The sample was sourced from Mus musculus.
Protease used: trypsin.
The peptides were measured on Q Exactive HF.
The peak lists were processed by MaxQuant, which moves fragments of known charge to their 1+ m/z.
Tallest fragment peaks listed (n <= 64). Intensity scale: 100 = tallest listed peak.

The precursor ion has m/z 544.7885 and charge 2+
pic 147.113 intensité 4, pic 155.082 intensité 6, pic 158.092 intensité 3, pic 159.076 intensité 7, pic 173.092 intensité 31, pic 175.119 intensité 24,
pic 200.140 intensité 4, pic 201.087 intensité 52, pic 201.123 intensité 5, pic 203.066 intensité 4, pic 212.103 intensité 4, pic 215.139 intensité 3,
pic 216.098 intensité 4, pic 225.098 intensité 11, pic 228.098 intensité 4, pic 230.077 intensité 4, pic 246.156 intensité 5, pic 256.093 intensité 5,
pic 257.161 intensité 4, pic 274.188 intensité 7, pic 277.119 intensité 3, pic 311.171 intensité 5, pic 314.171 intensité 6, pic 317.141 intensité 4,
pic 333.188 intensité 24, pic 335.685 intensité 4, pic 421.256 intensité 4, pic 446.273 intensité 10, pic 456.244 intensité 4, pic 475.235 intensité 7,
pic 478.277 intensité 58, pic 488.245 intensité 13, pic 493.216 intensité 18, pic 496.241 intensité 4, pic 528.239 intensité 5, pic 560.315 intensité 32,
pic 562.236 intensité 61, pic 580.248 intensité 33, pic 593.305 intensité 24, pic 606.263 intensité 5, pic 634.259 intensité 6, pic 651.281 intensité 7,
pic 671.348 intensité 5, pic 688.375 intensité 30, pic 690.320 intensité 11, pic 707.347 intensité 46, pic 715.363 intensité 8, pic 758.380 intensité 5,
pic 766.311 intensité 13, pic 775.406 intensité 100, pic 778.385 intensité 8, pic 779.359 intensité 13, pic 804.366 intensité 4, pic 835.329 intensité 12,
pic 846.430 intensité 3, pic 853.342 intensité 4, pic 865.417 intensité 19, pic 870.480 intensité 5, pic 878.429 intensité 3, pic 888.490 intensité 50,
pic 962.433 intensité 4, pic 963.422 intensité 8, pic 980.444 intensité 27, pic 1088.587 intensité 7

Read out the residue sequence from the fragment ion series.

In neutral form, the 2+ precursor at m/z 544.7885 has a mass of 1087.562 Da.

Starting from water plus a proton (19.018), the y series reads from the C-terminus:
y1 175.119: +156.101 = R
y2 246.156: +71.037 = A
y3 333.188: +87.032 = S
y4 446.273: +113.085 = L/I
y5 560.315: +114.042 = N
y6 688.375: +128.060 = Q
y7 775.406: +87.031 = S
y8 888.490: +113.084 = L/I
Between the last y ion and the whole peptide (MH+): 200.08 = possibly A + E, or C + P

b ions, from the N-terminus, starting at a proton (1.007):
b2 201.087: +200.080 = possibly A + E, or C + P
b3 314.171: +113.084 = L/I

What the steps support is (200.080 Da)LSQNLSAR; they leave the rest open. L is written for L/I.

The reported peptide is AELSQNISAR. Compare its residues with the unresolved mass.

- AE: calculated 200.080, observed 200.080
Whole peptide: calculated 1087.562 Da, measured 1087.562.

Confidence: 99%
Assigned peaks:
158.092 y1-NH3+
159.076 internal-SA
173.092 a2+
175.119 y1+
201.087 b2+
201.123 internal-LS
216.098 internal-SQ
246.156 y2+
314.171 b3+
333.188 y3+
335.685 y6-H2O++
446.273 y4+
560.315 y5+
671.348 y6-NH3+
688.375 y6+
758.380 y7-NH3+
775.406 y7+
870.480 y8-H2O+
888.490 y8+